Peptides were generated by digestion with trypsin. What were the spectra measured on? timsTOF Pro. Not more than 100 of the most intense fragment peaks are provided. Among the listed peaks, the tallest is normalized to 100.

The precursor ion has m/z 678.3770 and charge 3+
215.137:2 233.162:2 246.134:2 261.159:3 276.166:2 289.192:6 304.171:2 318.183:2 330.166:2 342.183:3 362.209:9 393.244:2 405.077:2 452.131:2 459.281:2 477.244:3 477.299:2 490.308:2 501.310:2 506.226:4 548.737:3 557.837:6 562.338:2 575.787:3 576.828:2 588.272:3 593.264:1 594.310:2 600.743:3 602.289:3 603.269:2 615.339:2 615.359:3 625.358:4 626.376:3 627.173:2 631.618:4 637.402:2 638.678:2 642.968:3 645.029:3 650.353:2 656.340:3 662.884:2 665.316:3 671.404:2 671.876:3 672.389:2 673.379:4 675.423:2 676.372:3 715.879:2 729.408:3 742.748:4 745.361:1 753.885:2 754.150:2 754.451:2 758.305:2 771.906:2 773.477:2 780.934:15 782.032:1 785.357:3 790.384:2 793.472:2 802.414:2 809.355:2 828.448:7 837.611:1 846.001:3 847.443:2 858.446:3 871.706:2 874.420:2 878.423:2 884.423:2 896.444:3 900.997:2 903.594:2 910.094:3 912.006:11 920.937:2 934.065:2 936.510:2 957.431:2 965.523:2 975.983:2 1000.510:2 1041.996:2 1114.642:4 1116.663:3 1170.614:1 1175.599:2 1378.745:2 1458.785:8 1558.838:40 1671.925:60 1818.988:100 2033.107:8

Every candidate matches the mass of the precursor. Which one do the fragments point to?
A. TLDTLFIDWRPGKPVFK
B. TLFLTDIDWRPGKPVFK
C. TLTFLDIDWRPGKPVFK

TLFLTDIDWRPGKPVFK, listed as B. Matched b and y ions: 10 for A, 13 for B and 10 for C.

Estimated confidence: very high, 99%
Interpreted peaks:
* 215.137 = b2
* 261.159 = internal-LF
* 330.166 = internal-LTD
* 362.209 = b3
* 393.244 = y3
* 490.308 = y4
* 557.837 = y9^2
* 615.339 = y10^2
* 662.884 = y11-H2O^2
* 671.876 = y11^2
* 675.423 = y6
* 729.408 = y12^2
* 900.997 = y15-H2O^2
* 1114.642 = y9
* 1558.838 = y13
* 1671.925 = y14
* 1818.988 = y15